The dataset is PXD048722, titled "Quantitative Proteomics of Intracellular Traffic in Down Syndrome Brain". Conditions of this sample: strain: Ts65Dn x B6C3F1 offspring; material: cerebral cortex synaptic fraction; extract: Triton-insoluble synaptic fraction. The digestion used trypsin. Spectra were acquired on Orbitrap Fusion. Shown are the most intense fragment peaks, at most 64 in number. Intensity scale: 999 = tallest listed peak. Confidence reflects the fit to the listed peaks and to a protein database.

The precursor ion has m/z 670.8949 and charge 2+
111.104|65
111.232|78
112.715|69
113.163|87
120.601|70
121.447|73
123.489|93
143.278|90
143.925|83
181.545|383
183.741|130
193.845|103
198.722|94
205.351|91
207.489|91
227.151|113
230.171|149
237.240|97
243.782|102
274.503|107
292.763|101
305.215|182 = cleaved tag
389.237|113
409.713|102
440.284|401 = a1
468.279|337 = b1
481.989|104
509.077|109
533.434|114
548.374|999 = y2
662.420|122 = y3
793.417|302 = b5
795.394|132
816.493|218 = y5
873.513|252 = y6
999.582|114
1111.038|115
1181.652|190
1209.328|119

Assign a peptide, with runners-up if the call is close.
[+304.2071]-YGPGNPK[+304.2071], good

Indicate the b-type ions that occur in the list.
b1 and b5.

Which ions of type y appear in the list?
y2, y3, y5 and y6.